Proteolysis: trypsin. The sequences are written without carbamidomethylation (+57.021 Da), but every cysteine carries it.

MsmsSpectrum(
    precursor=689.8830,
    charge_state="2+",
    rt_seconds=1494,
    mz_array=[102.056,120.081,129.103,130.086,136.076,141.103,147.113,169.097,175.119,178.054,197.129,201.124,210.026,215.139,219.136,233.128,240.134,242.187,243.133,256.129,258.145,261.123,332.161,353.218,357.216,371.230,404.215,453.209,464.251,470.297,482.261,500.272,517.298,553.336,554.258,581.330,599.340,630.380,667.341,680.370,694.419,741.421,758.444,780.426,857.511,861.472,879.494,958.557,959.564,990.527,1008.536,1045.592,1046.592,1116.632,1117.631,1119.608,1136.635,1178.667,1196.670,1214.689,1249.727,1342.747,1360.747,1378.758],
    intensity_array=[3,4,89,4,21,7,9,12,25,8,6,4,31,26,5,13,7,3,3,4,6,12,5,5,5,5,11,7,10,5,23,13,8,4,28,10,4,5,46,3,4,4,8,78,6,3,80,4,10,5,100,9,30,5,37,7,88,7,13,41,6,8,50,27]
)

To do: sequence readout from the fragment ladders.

With a charge of 2+, the precursor at m/z 689.8830 amounts to 1377.751 Da as a neutral molecule.

The y-ion series, read from the C-terminus, with a start of 19.018 (water plus a proton):
y1 175.119: +156.101 = R
y3 453.209: +278.090 = a gap, perhaps D + Y, or F + M, or M + M(+15.99)
y4 554.258: +101.049 = T
y5 667.341: +113.083 = L/I
y6 780.426: +113.085 = L/I
y7 879.494: +99.068 = V
y8 1008.536: +129.042 = E
y9 1136.635: +128.099 = K
y10 1249.727: +113.092 = L/I
Remainder from the last y ion to MH+: 129.03 = E

Starting from a proton (1.007), the b series reads from the N-terminus:
b2 243.133: +242.126 = a gap, perhaps E + L/I, or K + N
b3 371.230: +128.097 = K
b4 500.272: +129.042 = E
b5 599.340: +99.068 = V

So far the sequence reads ELKEVLLT[278.090]R, with masses in place of the unread parts. Any L could be I.

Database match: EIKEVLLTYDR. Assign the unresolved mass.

- YD: calculated 278.090, observed 278.090
Peptide mass: 1377.750 Da (calculated).

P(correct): 99%
Marked peaks:
102.056,a1
136.076,imm. Y
175.119,y1
215.139,a2
240.134,int. KE-18
242.187,int. IK
243.133,b2
258.145,int. KE
353.218,b3-18
357.216,int. KEV
371.230,b3
453.209,y3
470.297,int. IKEV
482.261,b4-18
500.272,b4
554.258,y4
581.330,b5-18
599.340,b5
667.341,y5
694.419,b6-18
780.426,y6
879.494,y7
990.527,y8-18
1008.536,y8
1119.608,y9-17
1136.635,y9
1249.727,y10
1378.758,parent